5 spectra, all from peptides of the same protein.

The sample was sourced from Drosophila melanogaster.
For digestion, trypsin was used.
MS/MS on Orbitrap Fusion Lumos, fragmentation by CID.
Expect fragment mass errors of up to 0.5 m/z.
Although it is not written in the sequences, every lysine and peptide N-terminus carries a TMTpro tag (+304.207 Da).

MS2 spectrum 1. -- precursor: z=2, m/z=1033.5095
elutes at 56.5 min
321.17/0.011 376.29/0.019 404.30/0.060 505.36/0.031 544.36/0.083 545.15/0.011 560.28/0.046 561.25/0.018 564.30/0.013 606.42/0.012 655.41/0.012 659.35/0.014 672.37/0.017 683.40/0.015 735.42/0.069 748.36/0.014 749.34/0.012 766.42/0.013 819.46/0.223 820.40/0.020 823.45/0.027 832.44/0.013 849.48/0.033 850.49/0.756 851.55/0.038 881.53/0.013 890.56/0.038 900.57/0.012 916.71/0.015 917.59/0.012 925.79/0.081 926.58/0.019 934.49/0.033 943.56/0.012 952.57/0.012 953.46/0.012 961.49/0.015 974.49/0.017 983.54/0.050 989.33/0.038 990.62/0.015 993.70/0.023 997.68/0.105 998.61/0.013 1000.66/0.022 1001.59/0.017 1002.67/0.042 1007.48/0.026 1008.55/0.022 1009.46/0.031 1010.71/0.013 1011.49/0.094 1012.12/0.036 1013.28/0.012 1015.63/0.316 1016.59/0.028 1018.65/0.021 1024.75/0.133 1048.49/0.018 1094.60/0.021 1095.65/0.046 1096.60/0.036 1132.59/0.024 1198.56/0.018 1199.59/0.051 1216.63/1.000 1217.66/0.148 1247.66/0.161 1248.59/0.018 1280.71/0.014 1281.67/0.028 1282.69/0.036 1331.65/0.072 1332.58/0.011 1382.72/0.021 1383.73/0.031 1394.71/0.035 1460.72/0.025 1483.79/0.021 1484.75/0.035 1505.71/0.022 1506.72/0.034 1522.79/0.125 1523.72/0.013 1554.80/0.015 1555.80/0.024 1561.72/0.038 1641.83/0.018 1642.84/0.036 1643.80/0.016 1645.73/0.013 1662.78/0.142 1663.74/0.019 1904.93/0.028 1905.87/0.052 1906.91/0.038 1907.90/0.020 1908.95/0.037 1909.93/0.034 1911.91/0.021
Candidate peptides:
  VTTEDPANDFQPNTGR [99%]
Peaks accounted for: 544.36: y5 | 672.37: y6 | 819.46: y7 | 934.49: y8 | 560.28: y10^2 | 1216.63: y11 | 1331.65: y12 | 1460.72: y13 | 1561.72: y14 | 1662.78: y15 | 404.30: b1 | 505.36: b2 | 735.42: b4 | 850.49: b5 | 1018.65: b7 | 1132.59: b8 | 1247.66: b9 | 1394.71: b10 | 1522.79: b11 | 1199.59: y11-17 | 1000.66: b7-18 | 1505.71: b11-17 | 1024.75: precursor-18^2 | 820.40: y7 iso1 | 851.55: b5 iso1 | 1001.59: b7-18 iso1 | 1217.66: y11 iso1 | 1248.59: b9 iso1 | 1332.58: y12 iso1 | 1523.72: b11 iso1 | 1663.74: y15 iso1

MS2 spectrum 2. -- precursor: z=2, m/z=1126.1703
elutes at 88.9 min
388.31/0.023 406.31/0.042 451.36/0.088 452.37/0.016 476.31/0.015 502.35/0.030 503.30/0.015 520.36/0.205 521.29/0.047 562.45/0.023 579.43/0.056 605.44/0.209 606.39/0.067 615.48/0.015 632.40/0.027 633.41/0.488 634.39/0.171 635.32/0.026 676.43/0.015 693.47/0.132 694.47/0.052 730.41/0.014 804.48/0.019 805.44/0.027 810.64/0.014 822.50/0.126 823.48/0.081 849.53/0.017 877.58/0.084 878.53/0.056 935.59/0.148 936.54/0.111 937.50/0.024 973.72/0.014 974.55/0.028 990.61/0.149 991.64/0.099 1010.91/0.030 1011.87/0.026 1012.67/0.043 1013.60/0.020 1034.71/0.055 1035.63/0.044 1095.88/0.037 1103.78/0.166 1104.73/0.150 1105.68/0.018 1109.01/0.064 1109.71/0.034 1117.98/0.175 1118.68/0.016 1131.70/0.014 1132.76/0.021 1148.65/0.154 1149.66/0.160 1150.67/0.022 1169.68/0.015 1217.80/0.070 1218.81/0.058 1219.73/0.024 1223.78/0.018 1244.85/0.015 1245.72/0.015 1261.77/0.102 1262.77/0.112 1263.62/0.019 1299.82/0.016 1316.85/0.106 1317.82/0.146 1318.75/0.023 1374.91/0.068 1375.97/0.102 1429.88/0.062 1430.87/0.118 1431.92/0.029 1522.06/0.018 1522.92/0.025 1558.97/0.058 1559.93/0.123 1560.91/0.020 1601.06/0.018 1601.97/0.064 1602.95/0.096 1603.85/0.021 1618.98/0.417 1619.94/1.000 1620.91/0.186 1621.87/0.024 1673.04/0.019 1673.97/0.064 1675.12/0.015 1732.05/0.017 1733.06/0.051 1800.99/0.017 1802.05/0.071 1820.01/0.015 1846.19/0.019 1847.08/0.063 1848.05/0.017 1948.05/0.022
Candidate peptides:
  TNIPFLLNVLENQK [99%]
Peaks accounted for: 451.36: y1 | 579.43: y2 | 693.47: y3 | 822.50: y4 | 935.59: y5 | 1034.71: y6 | 1148.65: y7 | 1261.77: y8 | 1374.91: y9 | 1618.98: y11 | 406.31: b1 | 520.36: b2 | 633.41: b3 | 877.58: b5 | 990.61: b6 | 1103.78: b7 | 1217.80: b8 | 1316.85: b9 | 1429.88: b10 | 1558.97: b11 | 1673.04: b12 | 562.45: y2-17 | 805.44: y4-17 | 1601.97: y11-17 | 502.35: b2-18 | 1299.82: b9-17 | 605.44: a3 | 1117.98: precursor-17^2 | 452.37: y1 iso1 | 521.29: b2 iso1 | 634.39: b3 iso1 | 694.47: y3 iso1 | 823.48: y4 iso1 | 878.53: b5 iso1 | 936.54: y5 iso1 | 991.64: b6 iso1 | 1035.63: y6 iso1 | 1218.81: b8 iso1

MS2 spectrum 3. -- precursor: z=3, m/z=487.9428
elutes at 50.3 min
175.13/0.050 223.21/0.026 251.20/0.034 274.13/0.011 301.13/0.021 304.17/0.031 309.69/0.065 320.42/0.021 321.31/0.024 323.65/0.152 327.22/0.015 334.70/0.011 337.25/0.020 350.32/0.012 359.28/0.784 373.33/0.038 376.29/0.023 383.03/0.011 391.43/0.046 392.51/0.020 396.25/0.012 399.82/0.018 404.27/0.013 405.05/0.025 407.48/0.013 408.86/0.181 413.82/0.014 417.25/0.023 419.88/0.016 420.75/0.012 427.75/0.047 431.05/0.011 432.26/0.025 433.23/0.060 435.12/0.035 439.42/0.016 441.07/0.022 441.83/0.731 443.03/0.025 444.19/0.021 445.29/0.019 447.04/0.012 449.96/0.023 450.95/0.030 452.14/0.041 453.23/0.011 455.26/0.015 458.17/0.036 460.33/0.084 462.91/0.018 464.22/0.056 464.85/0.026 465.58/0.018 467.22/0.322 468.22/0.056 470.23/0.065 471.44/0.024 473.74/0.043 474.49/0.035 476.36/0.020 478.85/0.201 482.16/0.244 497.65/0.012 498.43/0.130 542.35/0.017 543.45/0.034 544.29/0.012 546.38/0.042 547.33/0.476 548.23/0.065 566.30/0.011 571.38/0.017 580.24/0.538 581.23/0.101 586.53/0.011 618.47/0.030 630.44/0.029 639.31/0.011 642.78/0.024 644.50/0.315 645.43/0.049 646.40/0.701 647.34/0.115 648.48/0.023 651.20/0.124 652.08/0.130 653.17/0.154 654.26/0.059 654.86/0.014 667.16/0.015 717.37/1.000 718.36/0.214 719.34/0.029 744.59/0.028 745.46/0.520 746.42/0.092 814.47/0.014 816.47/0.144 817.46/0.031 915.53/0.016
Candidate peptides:
  AGNVVHLYER [99%]
Peaks accounted for: 175.13: y1 | 304.17: y2 | 467.22: y3 | 580.24: y4 | 717.37: y5 | 359.28: y5^2 | 816.47: y6 | 408.86: y6^2 | 376.29: b1 | 433.23: b2 | 547.33: b3 | 646.40: b4 | 745.46: b5 | 441.83: b6^2 | 498.43: b7^2 | 644.50: b9^2 | 482.16: precursor-18^3 | 468.22: y3 iso1 | 548.23: b3 iso1 | 581.23: y4 iso1 | 647.34: b4 iso1 | 718.36: y5 iso1 | 746.42: b5 iso1 | 817.46: y6 iso1

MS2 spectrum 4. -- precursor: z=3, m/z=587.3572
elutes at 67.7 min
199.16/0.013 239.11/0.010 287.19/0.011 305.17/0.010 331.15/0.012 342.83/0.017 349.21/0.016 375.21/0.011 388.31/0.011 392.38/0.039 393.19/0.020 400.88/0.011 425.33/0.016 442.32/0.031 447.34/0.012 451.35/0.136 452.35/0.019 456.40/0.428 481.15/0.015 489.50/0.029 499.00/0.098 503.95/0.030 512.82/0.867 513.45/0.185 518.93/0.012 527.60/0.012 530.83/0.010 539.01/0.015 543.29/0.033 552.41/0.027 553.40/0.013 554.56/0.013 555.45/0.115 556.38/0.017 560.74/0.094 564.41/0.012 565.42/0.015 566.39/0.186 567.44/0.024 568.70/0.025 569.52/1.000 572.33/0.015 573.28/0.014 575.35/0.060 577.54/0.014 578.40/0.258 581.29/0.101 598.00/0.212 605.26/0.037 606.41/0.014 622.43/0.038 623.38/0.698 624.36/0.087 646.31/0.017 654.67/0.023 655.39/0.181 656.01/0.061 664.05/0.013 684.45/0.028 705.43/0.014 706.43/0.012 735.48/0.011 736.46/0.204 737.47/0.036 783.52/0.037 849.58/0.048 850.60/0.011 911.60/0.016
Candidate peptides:
  HIEVQLLGDK [99%]
Peaks accounted for: 451.35: y1 | 566.39: y2 | 623.38: y3 | 736.46: y4 | 849.58: y5 | 489.50: y6^2 | 442.32: b1 | 555.45: b2 | 684.45: b3 | 783.52: b4 | 392.38: b4^2 | 456.40: b5^2 | 512.82: b6^2 | 569.52: b7^2 | 598.00: b8^2 | 655.39: b9^2 | 503.95: b6-18^2 | 581.29: precursor-18^3 | 452.35: y1 iso1 | 556.38: b2 iso1 | 567.44: y2 iso1 | 624.36: y3 iso1 | 737.47: y4 iso1 | 850.60: y5 iso1

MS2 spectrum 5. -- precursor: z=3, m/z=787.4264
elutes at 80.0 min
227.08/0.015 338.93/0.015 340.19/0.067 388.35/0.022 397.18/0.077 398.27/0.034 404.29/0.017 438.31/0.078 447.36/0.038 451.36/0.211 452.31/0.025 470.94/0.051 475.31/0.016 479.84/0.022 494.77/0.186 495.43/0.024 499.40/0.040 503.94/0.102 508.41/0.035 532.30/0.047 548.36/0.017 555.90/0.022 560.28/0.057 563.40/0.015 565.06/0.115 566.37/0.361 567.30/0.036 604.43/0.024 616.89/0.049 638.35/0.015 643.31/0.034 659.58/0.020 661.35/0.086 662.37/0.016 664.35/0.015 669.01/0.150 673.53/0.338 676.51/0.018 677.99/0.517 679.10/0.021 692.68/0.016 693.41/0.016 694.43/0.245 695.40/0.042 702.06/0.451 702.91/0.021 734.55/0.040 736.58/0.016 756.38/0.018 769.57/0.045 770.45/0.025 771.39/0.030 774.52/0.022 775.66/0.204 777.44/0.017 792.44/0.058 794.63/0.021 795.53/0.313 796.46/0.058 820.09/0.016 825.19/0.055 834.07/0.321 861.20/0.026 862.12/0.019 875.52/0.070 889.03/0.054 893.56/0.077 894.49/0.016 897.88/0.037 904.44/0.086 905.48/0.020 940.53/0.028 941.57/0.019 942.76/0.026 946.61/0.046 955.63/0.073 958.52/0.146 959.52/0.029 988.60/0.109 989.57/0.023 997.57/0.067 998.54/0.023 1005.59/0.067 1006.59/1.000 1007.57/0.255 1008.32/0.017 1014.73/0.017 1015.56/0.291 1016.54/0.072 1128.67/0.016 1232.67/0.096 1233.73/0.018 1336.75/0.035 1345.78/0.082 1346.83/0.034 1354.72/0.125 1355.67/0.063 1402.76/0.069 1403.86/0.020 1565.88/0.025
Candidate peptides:
  VAEGMTLPELGYTQDK [99%]
Peaks accounted for: 451.36: y1 | 566.37: y2 | 694.43: y3 | 795.53: y4 | 958.52: y5 | 479.84: y5^2 | 1015.56: y6 | 508.41: y6^2 | 1128.67: y7 | 565.06: y7^2 | 1354.72: y9 | 677.99: y9^2 | 734.55: y10^2 | 404.29: b1 | 475.31: b2 | 604.43: b3 | 661.35: b4 | 792.44: b5 | 893.56: b6 | 1006.59: b7 | 503.94: b7^2 | 1232.67: b9 | 616.89: b9^2 | 1345.78: b10 | 673.53: b10^2 | 1402.76: b11 | 702.06: b11^2 | 1565.88: b12 | 834.07: b13^2 | 955.63: b15^2 | 940.53: y5-18 | 997.57: y6-18 | 1336.75: y9-18 | 669.01: y9-18^2 | 643.31: b4-18 | 875.52: b6-18 | 988.60: b7-18 | 889.03: b14-18^2 | 946.61: b15-18^2 | 447.36: a2 | 452.31: y1 iso1 | 567.30: y2 iso1 | 662.37: b4 iso1 | 695.40: y3 iso1 | 796.46: y4 iso1 | 894.49: b6 iso1 | 941.57: y5-18 iso1 | 959.52: y5 iso1 | 989.57: b7-18 iso1 | 1007.57: b7 iso1 | 1016.54: y6 iso1 | 1233.73: b9 iso1 | 1346.83: b10 iso1 | 1355.67: y9 iso1 | 1403.86: b11 iso1

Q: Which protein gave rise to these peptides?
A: Pyruvate carboxylase (Pcb, Q0E9E2).

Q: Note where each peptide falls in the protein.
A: HIEVQLLGDK (246-255), AGNVVHLYER (256-265), VAEGMTLPELGYTQDK (353-368), VTTEDPANDFQPNTGR (380-395), TNIPFLLNVLENQK (459-472).

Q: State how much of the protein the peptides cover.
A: 66 of 1197 amino acid residues (6%).